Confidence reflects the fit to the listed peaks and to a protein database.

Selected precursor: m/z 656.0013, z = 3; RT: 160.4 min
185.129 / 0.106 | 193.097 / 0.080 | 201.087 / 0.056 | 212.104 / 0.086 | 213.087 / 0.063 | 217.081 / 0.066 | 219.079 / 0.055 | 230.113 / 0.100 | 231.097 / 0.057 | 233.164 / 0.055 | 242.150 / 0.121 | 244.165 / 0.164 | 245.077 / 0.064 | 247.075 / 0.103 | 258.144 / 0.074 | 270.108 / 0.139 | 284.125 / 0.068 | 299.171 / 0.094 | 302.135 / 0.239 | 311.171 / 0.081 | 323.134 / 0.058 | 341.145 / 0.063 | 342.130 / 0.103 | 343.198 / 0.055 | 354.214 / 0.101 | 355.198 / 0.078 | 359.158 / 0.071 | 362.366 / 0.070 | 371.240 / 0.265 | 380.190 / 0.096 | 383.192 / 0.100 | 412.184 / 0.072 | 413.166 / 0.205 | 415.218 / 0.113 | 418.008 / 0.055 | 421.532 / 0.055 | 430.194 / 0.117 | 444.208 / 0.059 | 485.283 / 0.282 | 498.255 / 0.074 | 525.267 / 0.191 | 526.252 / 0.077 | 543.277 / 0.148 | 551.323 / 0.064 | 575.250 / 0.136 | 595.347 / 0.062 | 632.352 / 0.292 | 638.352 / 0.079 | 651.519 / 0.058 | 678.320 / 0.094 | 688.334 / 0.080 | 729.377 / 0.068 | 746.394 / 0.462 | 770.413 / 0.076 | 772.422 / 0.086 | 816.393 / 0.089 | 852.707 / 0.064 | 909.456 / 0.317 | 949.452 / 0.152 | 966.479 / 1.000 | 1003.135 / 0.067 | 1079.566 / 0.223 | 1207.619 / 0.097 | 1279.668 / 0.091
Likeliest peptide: MDSGIALAGALGYNFNPVR [very high]
PTMs: none
Chemical formula: C87H136N24O26S
Calculated mass: 1964.9778 Da
Precursor error: +2.2 ppm
Explained intensity: 52%
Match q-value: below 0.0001
Neutral mass: 1964.982 Da
Residues whose order the peaks leave open: M1-D2, S3-A6, P17-R19
Peak identities:
185.129 → internal IA
212.104 → internal NP
219.079 → a2
242.150 → internal GIA
247.075 → b2
258.144 → internal SGI
299.171 → internal GALG
311.171 → internal NPV
354.214 → y3-17
371.240 → y3
485.283 → y4
575.250 → b6
632.352 → y5
688.334 → b7
746.394 → y6
816.393 → b9
909.456 → y7
949.452 → y8-17
966.479 → y8
1079.566 → y9
1207.619 → y11

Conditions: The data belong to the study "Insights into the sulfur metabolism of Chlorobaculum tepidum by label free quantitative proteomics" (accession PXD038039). Taxon: Chlorobaculum tepidum TLS. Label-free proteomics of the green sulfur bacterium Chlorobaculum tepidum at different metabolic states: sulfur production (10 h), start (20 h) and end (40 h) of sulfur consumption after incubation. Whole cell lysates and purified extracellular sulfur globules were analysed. Digestion: trypsin. Precursor fragmentation: HCD.